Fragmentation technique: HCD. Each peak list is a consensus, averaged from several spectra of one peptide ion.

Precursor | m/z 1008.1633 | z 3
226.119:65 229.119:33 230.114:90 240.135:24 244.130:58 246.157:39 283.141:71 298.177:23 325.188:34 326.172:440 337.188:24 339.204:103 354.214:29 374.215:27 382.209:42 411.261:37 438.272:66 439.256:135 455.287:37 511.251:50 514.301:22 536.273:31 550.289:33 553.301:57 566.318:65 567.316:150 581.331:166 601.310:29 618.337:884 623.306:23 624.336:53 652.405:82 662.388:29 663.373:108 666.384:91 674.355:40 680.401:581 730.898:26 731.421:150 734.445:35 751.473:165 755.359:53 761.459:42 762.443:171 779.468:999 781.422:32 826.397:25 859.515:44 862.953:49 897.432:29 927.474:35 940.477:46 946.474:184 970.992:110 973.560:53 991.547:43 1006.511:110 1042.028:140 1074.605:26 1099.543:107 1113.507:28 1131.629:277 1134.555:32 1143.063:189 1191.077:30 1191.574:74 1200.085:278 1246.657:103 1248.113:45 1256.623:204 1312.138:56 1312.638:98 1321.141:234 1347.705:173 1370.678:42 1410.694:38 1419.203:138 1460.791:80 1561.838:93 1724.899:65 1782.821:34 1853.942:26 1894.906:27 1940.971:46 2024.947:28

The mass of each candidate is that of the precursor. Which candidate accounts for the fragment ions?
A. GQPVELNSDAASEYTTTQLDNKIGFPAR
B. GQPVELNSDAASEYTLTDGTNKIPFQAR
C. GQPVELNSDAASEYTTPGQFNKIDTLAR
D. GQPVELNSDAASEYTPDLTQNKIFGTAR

The answer is B.

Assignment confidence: 0.99
Matched peaks:
mz,ion
246.157,y2
374.215,y3
618.337,y5
731.421,y6
859.515,y7
973.560,y8
1074.605,y9
1131.629,y10
566.318,y10++
1246.657,y11
1347.705,y12
674.355,y12++
1460.791,y13
730.898,y13++
1561.838,y14
781.422,y14++
1724.899,y15
862.953,y15++
1853.942,y16
927.474,y16++
1940.971,y17
970.992,y17++
1006.511,y18++
1042.028,y19++
1099.543,y20++
1143.063,y21++
1200.085,y22++
1256.623,y23++
1321.141,y24++
1370.678,y25++
1419.203,y26++
946.474,y26+++
283.141,b3
382.209,b4
511.251,b5
624.336,b6
601.310,y5-NH3
1134.555,y21-NH3++
1191.077,y22-H2O++
1191.574,y22-NH3++
1248.113,y23-NH3++
1312.138,y24-H2O++
1312.638,y24-NH3++
1410.694,y26-NH3++
354.214,a4
226.119,int. QP
229.119,int. VE
230.114,int. AAS
325.188,int. QPV
326.172,int. PVE
439.256,int. PVEL
553.301,int. PVELN